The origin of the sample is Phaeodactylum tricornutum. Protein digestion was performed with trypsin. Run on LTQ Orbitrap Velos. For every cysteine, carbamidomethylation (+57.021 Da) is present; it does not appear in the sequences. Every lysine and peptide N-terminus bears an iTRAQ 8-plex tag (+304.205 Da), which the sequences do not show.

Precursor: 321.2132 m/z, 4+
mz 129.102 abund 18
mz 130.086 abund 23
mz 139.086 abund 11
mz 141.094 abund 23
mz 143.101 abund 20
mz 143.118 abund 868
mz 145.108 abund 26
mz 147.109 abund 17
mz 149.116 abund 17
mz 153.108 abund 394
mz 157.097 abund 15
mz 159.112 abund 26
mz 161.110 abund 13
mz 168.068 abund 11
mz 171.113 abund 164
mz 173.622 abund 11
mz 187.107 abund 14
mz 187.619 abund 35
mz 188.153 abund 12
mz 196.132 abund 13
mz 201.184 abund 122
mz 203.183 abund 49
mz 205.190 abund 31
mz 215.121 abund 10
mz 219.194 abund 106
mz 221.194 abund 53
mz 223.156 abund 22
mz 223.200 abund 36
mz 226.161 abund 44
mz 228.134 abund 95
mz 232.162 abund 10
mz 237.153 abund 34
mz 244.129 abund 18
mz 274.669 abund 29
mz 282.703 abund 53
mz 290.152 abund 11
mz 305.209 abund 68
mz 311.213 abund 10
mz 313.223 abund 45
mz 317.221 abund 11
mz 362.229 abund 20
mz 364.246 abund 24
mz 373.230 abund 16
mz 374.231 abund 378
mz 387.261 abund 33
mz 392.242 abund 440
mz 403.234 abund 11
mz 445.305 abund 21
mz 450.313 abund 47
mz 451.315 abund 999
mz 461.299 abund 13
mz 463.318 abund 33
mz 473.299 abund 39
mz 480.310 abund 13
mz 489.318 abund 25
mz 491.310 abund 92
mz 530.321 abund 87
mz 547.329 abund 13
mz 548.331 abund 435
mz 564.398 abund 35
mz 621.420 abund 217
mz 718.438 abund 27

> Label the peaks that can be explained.
451.315 is y1, 226.161 is y1(2+), 564.398 is y2, 282.703 is y2(2+), 621.420 is y3, 311.213 is y3(2+), 392.242 is b1, 491.310 is b2, 548.331 is b3, 718.438 is b5, 473.299 is b2-H2O, 530.321 is b3-H2O, 364.246 is a1, 463.318 is a2, 129.102 is internal-VG-CO, 143.118 is internal-GL-CO, 157.097 is internal-VG, 171.113 is internal-GL, 228.134 is internal-GLG, 305.209 is intact tag

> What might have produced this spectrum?
SVGLGIK - 0.99

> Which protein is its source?
Small ribosomal subunit protein uS17 N-terminal domain-containing protein (PHATRDRAFT_28562, B7G2U6), residues 46 to 52.

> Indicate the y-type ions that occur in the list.
y1, y2 and y3.